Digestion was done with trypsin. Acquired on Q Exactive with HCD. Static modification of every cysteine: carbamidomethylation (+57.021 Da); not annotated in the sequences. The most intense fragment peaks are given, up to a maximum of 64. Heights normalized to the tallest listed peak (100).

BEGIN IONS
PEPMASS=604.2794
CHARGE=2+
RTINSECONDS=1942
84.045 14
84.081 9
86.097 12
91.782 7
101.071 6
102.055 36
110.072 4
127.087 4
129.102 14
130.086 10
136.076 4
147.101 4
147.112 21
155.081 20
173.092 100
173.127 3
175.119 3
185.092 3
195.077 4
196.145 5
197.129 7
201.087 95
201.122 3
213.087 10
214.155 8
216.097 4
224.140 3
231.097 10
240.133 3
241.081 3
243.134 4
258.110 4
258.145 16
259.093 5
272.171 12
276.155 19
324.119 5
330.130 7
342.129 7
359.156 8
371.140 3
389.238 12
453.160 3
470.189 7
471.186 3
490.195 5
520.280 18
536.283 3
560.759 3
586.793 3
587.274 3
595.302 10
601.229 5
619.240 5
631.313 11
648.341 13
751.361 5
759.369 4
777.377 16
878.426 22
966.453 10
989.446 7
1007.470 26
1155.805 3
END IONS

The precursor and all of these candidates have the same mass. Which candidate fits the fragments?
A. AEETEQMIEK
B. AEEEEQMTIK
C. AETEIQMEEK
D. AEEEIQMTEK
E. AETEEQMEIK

Option A. In terms of matched b and y ions, the counts are 10 for A, 5 for B, 5 for C, 6 for D and 7 for E.

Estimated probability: 99%
Explained peaks:
84.045	imm. E-H2O
84.081	imm. K-NH3
86.097	imm. L/I
101.071	imm. Q
102.055	imm. E
129.102	y1-H2O
130.086	y1-NH3
147.112	y1
173.092	a2
201.087	b2
213.087	internal ET-H2O
231.097	internal ET
241.081	internal EE-H2O
243.134	internal IE
258.110	internal EQ
258.145	y2-H2O
259.093	internal EE
276.155	y2
330.130	b3
359.156	internal TEQ
389.238	y3
490.195	internal TEQM
520.280	y4
631.313	y5-NH3
648.341	y5
759.369	y6-H2O
777.377	y6
878.426	y7
989.446	y8-H2O
1007.470	y8